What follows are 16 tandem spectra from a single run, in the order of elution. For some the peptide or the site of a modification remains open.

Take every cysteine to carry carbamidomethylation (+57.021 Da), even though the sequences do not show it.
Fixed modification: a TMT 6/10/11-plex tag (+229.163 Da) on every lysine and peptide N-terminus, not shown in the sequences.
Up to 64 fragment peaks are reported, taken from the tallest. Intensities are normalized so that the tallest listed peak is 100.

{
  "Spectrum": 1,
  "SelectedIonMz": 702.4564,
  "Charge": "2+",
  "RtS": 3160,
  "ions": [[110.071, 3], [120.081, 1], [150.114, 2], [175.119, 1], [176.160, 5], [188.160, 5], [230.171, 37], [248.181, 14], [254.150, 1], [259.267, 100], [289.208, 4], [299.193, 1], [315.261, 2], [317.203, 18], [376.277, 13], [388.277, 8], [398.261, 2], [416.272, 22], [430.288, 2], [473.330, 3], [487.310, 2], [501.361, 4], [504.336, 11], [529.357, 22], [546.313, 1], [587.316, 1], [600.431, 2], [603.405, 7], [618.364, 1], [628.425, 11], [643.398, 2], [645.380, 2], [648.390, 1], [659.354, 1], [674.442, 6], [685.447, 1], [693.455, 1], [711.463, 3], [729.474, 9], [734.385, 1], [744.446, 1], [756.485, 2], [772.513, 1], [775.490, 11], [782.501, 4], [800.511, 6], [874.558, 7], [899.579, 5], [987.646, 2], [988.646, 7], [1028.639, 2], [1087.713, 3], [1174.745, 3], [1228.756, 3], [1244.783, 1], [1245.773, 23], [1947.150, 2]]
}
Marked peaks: 376.277 -> y1, 504.336 -> y2, 603.405 -> y3, 674.442 -> y4, 775.490 -> y5, 874.558 -> y6, 987.646 -> y7, 317.203 -> b1, 416.272 -> b2, 529.357 -> b3, 628.425 -> b4, 729.474 -> b5, 800.511 -> b6, 899.579 -> b7, 487.310 -> y2-NH3, 398.261 -> b2-H2O, 711.463 -> b5-H2O, 782.501 -> b6-H2O, 289.208 -> a1, 388.277 -> a2, 501.361 -> a3, 600.431 -> a4, 772.513 -> a6, 230.171 -> whole tag, 988.646 -> y7 isotope
Top hit: SVIVTAVQK picked at isotope +1 (0.99)

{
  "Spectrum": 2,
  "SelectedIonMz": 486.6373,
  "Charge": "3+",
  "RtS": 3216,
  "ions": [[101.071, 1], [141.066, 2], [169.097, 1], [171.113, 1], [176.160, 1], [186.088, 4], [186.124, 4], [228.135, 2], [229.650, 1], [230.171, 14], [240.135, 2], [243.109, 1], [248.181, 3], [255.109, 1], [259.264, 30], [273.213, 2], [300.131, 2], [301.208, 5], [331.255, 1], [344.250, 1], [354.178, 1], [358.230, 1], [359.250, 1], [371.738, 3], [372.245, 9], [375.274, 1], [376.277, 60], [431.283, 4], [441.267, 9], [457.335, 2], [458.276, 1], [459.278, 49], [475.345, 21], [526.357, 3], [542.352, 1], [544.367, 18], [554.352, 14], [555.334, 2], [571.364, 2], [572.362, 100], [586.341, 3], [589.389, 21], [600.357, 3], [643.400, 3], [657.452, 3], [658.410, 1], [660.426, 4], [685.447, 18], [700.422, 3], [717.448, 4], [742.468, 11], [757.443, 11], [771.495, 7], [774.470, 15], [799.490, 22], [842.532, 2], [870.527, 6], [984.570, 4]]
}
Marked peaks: 376.277 -> y1, 301.208 -> b1, 358.230 -> b2, 600.357 -> b4, 984.570 -> b7, 359.250 -> y1-NH3, 273.213 -> a1, 572.362 -> a4, 230.171 -> whole tag
Top hit: AGIEVERPK picked at isotope +1 (0.50); something unlisted (0.50)

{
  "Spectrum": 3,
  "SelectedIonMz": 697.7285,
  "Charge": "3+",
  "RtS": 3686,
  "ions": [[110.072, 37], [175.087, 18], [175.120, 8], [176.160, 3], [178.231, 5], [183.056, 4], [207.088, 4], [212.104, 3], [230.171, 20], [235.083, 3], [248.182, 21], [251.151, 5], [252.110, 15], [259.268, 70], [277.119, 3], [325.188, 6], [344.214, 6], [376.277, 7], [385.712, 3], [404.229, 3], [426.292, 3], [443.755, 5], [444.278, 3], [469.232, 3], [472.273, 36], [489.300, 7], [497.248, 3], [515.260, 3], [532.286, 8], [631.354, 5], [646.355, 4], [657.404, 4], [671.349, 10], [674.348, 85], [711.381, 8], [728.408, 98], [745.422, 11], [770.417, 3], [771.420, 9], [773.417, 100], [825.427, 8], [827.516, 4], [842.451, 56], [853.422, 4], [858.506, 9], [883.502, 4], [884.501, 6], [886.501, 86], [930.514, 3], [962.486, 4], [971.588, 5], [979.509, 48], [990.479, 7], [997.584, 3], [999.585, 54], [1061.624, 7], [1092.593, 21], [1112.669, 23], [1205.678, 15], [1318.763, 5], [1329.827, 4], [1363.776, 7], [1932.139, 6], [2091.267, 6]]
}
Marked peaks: 175.120 -> y1, 404.229 -> y3, 532.286 -> y4, 631.354 -> y5, 728.408 -> y6, 842.451 -> y7, 979.509 -> y8, 1092.593 -> y9, 1205.678 -> y10, 1318.763 -> y11, 344.214 -> b1, 472.273 -> b2, 674.348 -> b3, 773.417 -> b4, 886.501 -> b5, 999.585 -> b6, 1112.669 -> b7, 1363.776 -> b9, 515.260 -> y4-NH3, 711.381 -> y6-NH3, 825.427 -> y7-NH3, 962.486 -> y8-NH3, 444.278 -> a2, 646.355 -> a3, 745.422 -> a4, 858.506 -> a5, 971.588 -> a6, 212.104 -> internal NP, 251.151 -> internal IH, 252.110 -> internal HN, 325.188 -> internal PVQ, 110.072 -> H immonium, 230.171 -> whole tag
Top hit: NQW[Oxidation]VIIIHNPVQTQR (0.90)

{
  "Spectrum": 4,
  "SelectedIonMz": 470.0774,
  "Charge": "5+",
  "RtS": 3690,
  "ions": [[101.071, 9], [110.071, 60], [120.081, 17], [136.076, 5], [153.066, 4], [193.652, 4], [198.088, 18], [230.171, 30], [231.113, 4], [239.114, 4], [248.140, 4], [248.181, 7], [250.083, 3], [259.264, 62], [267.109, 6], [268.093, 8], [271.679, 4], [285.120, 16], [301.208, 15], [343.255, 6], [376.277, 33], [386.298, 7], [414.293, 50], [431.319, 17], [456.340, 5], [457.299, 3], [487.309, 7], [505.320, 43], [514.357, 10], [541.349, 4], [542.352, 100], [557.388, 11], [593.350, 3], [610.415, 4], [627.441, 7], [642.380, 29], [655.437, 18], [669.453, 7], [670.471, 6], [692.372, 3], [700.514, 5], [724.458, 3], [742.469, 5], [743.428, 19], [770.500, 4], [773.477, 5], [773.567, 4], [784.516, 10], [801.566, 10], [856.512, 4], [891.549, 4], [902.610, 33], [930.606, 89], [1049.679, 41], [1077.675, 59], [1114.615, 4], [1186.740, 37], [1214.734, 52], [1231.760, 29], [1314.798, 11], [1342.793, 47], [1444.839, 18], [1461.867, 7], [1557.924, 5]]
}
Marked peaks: 376.277 -> y1, 505.320 -> y2, 642.380 -> y3, 743.428 -> y4, 856.512 -> y5, 343.255 -> b1, 700.514 -> b2, 801.566 -> b3, 930.606 -> b4, 1077.675 -> b5, 1214.734 -> b6, 1342.793 -> b7, 487.309 -> y2-H2O, 1114.615 -> y7-NH3, 773.567 -> a3, 902.610 -> a4, 1049.679 -> a5, 1186.740 -> a6, 1314.798 -> a7, 239.114 -> internal TH, 267.109 -> internal HE, 101.071 -> Q immonium, 110.071 -> H immonium, 120.081 -> F immonium, 230.171 -> whole tag
Top hit: LKTEFHQFITHEK picked at isotope +1 (0.99)

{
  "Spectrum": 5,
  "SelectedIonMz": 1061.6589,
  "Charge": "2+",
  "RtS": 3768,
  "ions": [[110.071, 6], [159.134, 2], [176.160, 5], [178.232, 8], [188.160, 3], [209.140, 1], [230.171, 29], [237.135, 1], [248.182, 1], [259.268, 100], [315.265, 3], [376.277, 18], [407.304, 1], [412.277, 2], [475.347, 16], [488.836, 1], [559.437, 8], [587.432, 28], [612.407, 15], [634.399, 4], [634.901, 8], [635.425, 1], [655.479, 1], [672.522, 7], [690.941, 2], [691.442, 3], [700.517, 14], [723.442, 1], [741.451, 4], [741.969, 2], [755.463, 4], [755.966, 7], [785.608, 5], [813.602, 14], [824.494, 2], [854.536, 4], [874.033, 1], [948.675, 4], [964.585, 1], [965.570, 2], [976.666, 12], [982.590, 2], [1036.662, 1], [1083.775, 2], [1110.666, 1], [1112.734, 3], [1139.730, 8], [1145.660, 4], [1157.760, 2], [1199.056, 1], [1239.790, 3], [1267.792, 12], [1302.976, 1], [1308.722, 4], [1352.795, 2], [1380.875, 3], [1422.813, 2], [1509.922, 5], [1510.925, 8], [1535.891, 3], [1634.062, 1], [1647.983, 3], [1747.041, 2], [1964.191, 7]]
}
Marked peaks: 376.277 -> y1, 475.347 -> y2, 612.407 -> y3, 741.451 -> y4, 854.536 -> y5, 982.590 -> y6, 1145.660 -> y7, 1308.722 -> y8, 587.432 -> b1, 700.517 -> b2, 813.602 -> b3, 976.666 -> b4, 1139.730 -> b5, 1267.792 -> b6, 634.399 -> b6²⁺, 1380.875 -> b7, 690.941 -> b7²⁺, 1509.922 -> b8, 755.463 -> b8²⁺, 723.442 -> y4-H2O, 964.585 -> y6-H2O, 965.570 -> y6-NH3, 559.437 -> a1, 672.522 -> a2, 785.608 -> a3, 948.675 -> a4, 1239.790 -> a6, 209.140 -> internal HV-CO, 237.135 -> internal HV, 110.071 -> H immonium, 230.171 -> whole tag, 634.901 -> b6²⁺ isotope, 691.442 -> b7²⁺ isotope, 755.966 -> b8²⁺ isotope, 1510.925 -> b8 isotope
Top hit: KIIYYQLEHVK picked at isotope +1 (0.99)

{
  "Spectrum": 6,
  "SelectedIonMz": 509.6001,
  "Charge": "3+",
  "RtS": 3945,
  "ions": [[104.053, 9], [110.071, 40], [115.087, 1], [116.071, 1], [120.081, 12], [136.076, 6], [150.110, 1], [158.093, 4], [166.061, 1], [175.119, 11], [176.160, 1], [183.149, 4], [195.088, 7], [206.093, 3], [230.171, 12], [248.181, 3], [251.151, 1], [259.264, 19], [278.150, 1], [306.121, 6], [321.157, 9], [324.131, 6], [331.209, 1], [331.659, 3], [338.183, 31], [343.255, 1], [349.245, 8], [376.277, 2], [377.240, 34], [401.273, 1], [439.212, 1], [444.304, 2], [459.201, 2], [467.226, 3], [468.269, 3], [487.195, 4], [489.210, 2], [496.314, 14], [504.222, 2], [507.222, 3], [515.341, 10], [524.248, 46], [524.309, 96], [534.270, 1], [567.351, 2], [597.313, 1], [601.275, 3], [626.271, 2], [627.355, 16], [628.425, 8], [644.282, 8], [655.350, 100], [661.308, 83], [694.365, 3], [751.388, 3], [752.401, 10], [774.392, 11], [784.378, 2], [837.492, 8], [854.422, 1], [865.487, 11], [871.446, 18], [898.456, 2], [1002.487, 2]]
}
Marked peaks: 175.119 -> y1, 338.183 -> y2, 467.226 -> y3, 524.248 -> y4, 661.308 -> y5, 774.392 -> y6, 871.446 -> y7, 1002.487 -> y8, 377.240 -> b1, 524.309 -> b2, 655.350 -> b3, 752.401 -> b4, 865.487 -> b5, 158.093 -> y1-NH3, 321.157 -> y2-NH3, 507.222 -> y4-NH3, 644.282 -> y5-NH3, 854.422 -> y7-NH3, 349.245 -> a1, 496.314 -> a2, 627.355 -> a3, 837.492 -> a5, 195.088 -> internal HG, 251.151 -> internal IH, 306.121 -> internal HGE-H2O, 324.131 -> internal HGE, 487.195 -> internal HGEY, 534.270 -> internal PIHGE, 104.053 -> M immonium, 110.071 -> H immonium, 120.081 -> F immonium, 136.076 -> Y immonium, 230.171 -> whole tag
Top hit: FFMPIHGEYR picked at isotope +1 (0.99)

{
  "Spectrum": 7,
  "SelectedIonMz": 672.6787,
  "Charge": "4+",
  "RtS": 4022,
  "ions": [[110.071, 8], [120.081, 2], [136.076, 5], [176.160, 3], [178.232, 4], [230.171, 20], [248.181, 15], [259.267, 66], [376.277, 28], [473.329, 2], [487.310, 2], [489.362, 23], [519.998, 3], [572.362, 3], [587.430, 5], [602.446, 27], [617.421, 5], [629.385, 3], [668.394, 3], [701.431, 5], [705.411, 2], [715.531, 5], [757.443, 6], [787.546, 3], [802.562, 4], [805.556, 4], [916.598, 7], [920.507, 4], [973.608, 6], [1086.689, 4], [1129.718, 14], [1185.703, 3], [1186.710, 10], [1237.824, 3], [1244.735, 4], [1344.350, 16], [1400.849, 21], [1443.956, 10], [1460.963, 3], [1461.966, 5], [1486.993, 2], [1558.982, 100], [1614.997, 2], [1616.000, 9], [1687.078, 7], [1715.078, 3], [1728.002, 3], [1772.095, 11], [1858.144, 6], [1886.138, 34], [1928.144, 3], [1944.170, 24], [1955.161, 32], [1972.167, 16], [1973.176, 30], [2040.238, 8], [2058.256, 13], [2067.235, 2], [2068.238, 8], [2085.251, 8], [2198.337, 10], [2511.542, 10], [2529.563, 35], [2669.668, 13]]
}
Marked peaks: 376.277 -> y1, 489.362 -> y2, 602.446 -> y3, 715.531 -> y4, 802.562 -> y5, 1129.718 -> y9, 1244.735 -> y10, 587.430 -> b1, 787.546 -> b3, 916.598 -> b4, 973.608 -> b5, 487.310 -> b5²⁺, 1086.689 -> b6, 1443.956 -> b7, 1558.982 -> b8, 1616.000 -> b9, 1715.078 -> b10, 572.362 -> b10³⁺, 1772.095 -> b11, 1886.138 -> b12, 629.385 -> b12³⁺, 1973.176 -> b13, 1955.161 -> b13-H2O, 2068.238 -> b14-H2O, 1687.078 -> a10, 1858.144 -> a12, 1344.350 -> parent²⁺, 230.171 -> whole tag
Top hit: KLSEGIKN[Deamidated]GVGNSILIK (0.95)

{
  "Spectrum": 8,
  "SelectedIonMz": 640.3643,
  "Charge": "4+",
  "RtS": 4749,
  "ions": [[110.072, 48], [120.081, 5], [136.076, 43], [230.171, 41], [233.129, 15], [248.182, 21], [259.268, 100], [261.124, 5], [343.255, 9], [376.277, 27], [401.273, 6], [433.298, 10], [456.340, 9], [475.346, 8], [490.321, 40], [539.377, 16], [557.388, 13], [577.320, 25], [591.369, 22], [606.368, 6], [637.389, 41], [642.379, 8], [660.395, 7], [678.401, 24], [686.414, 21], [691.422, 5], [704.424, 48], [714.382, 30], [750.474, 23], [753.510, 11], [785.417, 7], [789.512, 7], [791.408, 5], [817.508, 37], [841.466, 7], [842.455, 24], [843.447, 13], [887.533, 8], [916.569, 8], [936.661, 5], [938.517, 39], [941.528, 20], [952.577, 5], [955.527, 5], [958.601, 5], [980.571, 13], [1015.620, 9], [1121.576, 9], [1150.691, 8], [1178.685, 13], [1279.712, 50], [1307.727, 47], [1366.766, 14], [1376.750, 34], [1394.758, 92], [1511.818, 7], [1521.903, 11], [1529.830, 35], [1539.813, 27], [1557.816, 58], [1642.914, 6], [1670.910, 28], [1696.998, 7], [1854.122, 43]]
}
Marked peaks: 376.277 -> y1, 490.321 -> y2, 637.389 -> y3, 750.474 -> y4, 887.533 -> y5, 343.255 -> b1, 958.601 -> b4, 1015.620 -> b5, 1178.685 -> b6, 1307.727 -> b7, 1394.758 -> b8, 1557.816 -> b9, 1670.910 -> b10, 1376.750 -> b8-H2O, 1539.813 -> b9-H2O, 1150.691 -> a6, 1366.766 -> a8, 1529.830 -> a9, 1642.914 -> a10, 110.072 -> H immonium, 120.081 -> F immonium, 136.076 -> Y immonium, 230.171 -> whole tag
Top hit: LKEEGYESYLHLFNK picked at isotope +1 (0.90)

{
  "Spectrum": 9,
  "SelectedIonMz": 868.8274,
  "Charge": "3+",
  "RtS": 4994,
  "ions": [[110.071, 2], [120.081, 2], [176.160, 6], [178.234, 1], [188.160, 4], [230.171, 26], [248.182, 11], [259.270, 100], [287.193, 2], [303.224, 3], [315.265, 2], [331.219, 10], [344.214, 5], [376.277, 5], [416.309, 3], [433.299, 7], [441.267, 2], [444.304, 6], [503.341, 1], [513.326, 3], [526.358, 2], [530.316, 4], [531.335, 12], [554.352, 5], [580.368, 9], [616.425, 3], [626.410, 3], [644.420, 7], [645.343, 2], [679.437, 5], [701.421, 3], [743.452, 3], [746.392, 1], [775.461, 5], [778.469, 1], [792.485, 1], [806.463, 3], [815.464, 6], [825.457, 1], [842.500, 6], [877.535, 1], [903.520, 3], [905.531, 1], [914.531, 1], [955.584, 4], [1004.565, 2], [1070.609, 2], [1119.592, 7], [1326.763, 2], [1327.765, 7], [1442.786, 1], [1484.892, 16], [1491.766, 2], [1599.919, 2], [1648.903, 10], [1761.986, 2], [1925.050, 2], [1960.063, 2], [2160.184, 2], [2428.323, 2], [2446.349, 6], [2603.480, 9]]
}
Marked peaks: 376.277 -> y1, 433.299 -> y2, 580.368 -> y3, 679.437 -> y4, 842.500 -> y5, 955.584 -> y6, 1070.609 -> y7, 1484.892 -> y9, 1599.919 -> y10, 1960.063 -> y13, 2160.184 -> y15, 331.219 -> b1, 444.304 -> b2, 531.335 -> b3, 644.420 -> b4, 775.461 -> b5, 903.520 -> b6, 1004.565 -> b7, 1119.592 -> b8, 1648.903 -> b11, 1761.986 -> b12, 1925.050 -> b13, 513.326 -> b3-H2O, 626.410 -> b4-H2O, 303.224 -> a1, 416.309 -> a2, 503.341 -> a3, 616.425 -> a4, 2603.480 -> parent, 530.316 -> internal N[Deamidated]GK, 645.343 -> internal N[Deamidated]GKD, 120.081 -> F immonium, 230.171 -> whole tag
Top hit: TISIMQTN[Deamidated]GKDIYVFGK picked at isotope +1 (0.90)

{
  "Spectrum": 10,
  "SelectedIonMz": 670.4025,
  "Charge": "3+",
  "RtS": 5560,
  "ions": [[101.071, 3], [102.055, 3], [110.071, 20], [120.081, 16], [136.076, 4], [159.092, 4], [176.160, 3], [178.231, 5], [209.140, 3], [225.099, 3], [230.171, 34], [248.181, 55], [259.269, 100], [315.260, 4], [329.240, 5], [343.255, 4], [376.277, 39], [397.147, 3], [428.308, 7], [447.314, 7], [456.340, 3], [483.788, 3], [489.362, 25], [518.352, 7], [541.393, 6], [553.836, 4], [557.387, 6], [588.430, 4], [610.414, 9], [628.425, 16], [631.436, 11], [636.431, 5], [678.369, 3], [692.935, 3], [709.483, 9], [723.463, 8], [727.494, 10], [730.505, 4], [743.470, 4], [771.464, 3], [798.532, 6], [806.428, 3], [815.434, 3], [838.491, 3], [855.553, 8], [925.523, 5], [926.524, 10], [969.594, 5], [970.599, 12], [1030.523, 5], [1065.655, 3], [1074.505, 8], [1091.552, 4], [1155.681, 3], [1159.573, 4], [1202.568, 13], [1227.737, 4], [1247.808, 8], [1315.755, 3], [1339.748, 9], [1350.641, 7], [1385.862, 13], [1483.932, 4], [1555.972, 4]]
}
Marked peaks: 376.277 -> y1, 489.362 -> y2, 636.431 -> y3, 723.463 -> y4, 838.491 -> y5, 925.523 -> y6, 329.240 -> b1, 428.308 -> b2, 541.393 -> b3, 628.425 -> b4, 727.494 -> b5, 798.532 -> b6, 855.553 -> b7, 969.594 -> b8, 610.414 -> b4-H2O, 709.483 -> b5-H2O, 1065.655 -> b9-NH3, 120.081 -> F immonium, 230.171 -> whole tag, 926.524 -> y6 isotope, 970.599 -> b8 isotope
Top hit: VVISVAGNISDSFIK picked at isotope +2 (0.99)

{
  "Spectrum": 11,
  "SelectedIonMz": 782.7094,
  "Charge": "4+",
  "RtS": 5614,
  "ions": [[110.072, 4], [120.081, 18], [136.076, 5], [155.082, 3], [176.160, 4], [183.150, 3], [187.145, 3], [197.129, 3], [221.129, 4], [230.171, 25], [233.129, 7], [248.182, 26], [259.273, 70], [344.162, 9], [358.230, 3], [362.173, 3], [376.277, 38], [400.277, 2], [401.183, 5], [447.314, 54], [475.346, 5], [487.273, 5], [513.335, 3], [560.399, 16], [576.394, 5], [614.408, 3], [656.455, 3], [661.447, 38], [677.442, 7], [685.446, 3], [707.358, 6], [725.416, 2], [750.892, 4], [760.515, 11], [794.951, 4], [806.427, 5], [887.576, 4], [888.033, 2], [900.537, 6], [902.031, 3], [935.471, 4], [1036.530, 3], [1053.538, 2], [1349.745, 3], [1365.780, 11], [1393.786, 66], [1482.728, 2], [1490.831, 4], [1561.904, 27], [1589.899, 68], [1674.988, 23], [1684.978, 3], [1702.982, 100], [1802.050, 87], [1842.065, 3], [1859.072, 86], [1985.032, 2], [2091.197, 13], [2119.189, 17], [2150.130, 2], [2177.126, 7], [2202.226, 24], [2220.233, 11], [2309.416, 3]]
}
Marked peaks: 376.277 -> y1, 447.314 -> y2, 560.399 -> y3, 661.447 -> y4, 760.515 -> y5, 358.230 -> b1, 487.273 -> b2, 707.358 -> b4, 806.427 -> b5, 935.471 -> b6, 1393.786 -> b8, 1490.831 -> b9, 1589.899 -> b10, 1702.982 -> b11, 1802.050 -> b12, 1859.072 -> b13, 2119.189 -> b15, 2220.233 -> b16, 1684.978 -> b11-H2O, 2202.226 -> b16-H2O, 1365.780 -> a8, 1561.904 -> a10, 1674.988 -> a11, 2091.197 -> a15, 155.082 -> internal GP, 197.129 -> internal PV, 344.162 -> internal PYT-H2O, 362.173 -> internal PYT, 120.081 -> F immonium, 136.076 -> Y immonium, 230.171 -> whole tag
Top hit: QEYGVETKPVIVGPYTFVTLAK picked at isotope +1 (0.99)

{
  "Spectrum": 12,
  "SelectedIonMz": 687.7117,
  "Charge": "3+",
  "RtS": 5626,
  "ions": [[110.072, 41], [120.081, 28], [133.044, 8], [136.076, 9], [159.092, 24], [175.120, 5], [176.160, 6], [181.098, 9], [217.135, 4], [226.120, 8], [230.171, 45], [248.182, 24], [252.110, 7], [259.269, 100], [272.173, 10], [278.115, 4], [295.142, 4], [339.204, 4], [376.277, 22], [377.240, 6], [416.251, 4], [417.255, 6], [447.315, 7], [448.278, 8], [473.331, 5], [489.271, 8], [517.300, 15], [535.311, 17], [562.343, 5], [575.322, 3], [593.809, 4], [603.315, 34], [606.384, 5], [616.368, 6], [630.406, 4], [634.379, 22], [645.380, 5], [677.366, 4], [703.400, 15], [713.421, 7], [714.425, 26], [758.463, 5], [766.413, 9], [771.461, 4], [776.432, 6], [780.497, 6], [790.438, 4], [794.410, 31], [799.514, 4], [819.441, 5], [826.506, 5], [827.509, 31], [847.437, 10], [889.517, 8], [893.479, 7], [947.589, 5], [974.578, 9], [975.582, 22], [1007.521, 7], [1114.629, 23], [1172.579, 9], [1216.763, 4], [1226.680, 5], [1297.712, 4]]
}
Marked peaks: 175.120 -> y1, 272.173 -> y2, 677.366 -> y5, 776.432 -> y6, 889.517 -> y7, 1114.629 -> y9, 489.271 -> b2, 603.315 -> b3, 847.437 -> b5, 575.322 -> a3, 819.441 -> a5, 120.081 -> F immonium, 136.076 -> Y immonium, 230.171 -> whole tag
Top hit: MQNPFVPQLVYIEPR picked at isotope +1 (0.99)

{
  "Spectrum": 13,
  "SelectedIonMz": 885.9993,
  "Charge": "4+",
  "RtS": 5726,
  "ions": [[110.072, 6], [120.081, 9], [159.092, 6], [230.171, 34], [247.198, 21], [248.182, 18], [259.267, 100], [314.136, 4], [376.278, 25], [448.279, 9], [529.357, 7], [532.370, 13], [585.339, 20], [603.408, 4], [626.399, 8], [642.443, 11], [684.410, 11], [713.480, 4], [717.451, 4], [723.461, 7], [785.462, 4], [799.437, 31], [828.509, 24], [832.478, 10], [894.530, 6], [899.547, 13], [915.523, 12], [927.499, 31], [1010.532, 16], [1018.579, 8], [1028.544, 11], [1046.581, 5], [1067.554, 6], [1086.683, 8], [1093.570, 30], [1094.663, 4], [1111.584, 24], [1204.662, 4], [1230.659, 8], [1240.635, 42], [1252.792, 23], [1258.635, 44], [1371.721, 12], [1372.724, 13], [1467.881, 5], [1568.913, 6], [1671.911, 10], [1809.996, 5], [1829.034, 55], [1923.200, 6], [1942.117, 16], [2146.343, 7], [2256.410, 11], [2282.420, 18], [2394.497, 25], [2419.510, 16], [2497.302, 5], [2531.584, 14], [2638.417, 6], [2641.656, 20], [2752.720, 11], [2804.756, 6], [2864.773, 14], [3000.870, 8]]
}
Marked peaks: 376.278 -> y1, 723.461 -> y4, 894.530 -> y6, 626.399 -> y7²⁺, 1568.913 -> y10, 1829.034 -> y12, 1942.117 -> y13, 448.279 -> b2, 585.339 -> b3, 684.410 -> b4, 799.437 -> b5, 927.499 -> b6, 1028.544 -> b7, 1258.635 -> b9, 1371.721 -> b10, 1010.532 -> b7-H2O, 1111.584 -> b8-H2O, 1240.635 -> b9-H2O, 110.072 -> H immonium, 120.081 -> F immonium, 230.171 -> whole tag, 1372.724 -> b10 isotope
Top hit: AFHVDQTTELLILPYTTDKGNFSIK picked at isotope +2 (0.99)

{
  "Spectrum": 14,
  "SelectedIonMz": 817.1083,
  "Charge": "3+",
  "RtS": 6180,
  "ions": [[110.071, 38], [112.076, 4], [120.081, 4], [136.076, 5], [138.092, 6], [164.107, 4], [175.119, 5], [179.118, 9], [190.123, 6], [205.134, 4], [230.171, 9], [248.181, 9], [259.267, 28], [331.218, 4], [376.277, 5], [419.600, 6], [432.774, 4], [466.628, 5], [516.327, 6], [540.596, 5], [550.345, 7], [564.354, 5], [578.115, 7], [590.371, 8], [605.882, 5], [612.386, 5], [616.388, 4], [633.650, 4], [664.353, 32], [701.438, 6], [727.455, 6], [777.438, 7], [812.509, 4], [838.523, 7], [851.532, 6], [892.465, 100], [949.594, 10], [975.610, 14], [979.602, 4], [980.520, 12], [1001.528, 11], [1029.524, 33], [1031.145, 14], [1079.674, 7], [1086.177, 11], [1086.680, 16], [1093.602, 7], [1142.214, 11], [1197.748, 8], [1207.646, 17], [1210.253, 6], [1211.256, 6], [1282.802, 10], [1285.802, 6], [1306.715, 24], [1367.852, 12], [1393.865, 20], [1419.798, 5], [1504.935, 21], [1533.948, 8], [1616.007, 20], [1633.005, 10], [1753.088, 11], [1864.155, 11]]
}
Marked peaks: 175.119 -> y1, 980.520 -> y8, 1093.602 -> y9, 1207.646 -> y10, 1306.715 -> y11, 1419.798 -> y12, 331.218 -> b1, 664.353 -> b4, 777.438 -> b5, 892.465 -> b6, 1029.524 -> b7, 1001.528 -> a7, 110.071 -> H immonium, 120.081 -> F immonium, 230.171 -> whole tag
Top hit: TFADLN[Deamidated]HIVNLSLQQTFTR picked at isotope +1 (0.90)

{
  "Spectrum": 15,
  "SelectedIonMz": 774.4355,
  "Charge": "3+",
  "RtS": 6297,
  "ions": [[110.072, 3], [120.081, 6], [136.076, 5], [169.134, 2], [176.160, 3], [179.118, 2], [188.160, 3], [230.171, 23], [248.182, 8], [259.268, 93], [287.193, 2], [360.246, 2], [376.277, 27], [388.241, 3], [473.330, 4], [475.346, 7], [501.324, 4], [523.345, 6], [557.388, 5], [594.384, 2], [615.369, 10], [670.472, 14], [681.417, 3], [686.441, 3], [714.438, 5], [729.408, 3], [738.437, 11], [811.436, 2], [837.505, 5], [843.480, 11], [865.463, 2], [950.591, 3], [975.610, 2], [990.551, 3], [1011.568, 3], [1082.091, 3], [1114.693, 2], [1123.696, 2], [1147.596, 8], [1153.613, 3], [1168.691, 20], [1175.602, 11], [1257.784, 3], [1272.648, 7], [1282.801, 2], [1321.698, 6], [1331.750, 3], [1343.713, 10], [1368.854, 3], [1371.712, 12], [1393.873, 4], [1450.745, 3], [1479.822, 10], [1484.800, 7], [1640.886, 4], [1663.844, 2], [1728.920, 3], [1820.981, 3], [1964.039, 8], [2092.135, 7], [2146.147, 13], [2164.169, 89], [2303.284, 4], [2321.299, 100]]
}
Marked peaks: no assignments
Top hit: not identified

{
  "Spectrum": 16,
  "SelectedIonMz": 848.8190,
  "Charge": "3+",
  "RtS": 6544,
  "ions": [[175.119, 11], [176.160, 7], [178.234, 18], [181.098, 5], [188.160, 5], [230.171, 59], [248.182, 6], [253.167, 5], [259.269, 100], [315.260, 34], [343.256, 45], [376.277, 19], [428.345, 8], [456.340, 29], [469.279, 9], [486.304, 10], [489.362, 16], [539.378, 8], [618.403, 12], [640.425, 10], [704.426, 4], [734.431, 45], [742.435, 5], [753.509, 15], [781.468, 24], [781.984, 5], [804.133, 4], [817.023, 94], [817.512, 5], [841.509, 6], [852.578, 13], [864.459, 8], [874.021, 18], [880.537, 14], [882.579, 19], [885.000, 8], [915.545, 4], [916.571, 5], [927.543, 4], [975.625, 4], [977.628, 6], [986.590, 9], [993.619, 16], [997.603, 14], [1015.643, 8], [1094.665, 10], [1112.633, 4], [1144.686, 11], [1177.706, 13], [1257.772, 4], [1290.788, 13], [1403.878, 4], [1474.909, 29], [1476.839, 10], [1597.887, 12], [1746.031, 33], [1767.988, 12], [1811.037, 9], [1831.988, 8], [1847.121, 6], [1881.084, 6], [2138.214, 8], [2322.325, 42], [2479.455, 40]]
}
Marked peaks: 175.119 -> y1, 486.304 -> y4, 882.579 -> y8, 997.603 -> y9, 1112.633 -> y10, 343.256 -> b1, 456.340 -> b2, 734.431 -> b4, 1831.988 -> b14, 469.279 -> y4-NH3, 1476.839 -> y14-CH4SO, 1746.031 -> y16-CH4SO, 986.590 -> b6-NH3, 1597.887 -> b12-CH4SO, 1767.988 -> b14-CH4SO, 1881.084 -> b15-CH4SO, 315.260 -> a1, 428.345 -> a2, 230.171 -> whole tag
Top hit: IIYDLRPM[Oxidation]ALDDLGLIPTLR picked at isotope +1 (0.90)

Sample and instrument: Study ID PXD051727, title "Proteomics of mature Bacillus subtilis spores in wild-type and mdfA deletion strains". Source species: Bacillus subtilis PY79. The sample: strain: PY79; material: mature spores; extract: high pH reversed-phase peptide fraction; fraction: 7. Proteins were subjected to digestion with trypsin. Acquisition instrument: Orbitrap Fusion.